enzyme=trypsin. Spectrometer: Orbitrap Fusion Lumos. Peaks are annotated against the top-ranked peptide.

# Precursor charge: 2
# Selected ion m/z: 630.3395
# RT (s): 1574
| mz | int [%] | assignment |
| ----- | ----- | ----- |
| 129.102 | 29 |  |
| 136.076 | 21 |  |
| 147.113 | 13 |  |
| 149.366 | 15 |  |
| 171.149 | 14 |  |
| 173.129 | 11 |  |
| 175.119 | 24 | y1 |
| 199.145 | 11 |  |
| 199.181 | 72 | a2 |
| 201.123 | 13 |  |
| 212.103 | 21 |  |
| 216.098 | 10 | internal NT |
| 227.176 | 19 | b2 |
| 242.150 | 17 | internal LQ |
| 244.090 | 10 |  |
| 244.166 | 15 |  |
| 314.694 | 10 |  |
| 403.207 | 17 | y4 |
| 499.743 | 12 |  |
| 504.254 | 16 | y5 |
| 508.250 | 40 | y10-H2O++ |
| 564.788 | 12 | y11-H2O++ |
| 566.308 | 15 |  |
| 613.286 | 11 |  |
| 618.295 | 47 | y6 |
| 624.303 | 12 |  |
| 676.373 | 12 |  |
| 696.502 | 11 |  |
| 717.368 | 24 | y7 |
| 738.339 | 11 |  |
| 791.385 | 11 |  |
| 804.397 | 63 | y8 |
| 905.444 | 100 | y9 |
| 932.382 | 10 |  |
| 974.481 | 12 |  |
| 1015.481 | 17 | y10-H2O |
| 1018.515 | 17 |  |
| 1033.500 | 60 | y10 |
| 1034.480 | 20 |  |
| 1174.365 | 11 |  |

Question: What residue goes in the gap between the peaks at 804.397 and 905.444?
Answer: Peak-to-peak difference 101.047; matches threonine (T), residue mass 101.048.

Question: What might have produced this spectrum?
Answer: LLQTSVNTGNGR (very strong)

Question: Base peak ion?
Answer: Peak m/z 905.444 -> y9: the last 9 residues (TSVNTGNGR), charge 1+.

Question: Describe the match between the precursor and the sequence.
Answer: The mass error is +1.2 ppm, as the calculated m/z is 630.3388.

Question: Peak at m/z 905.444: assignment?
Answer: Ion: y9. m/z: 905.444. Corresponds to the last 9 residues (TSVNTGNGR), charge 1+.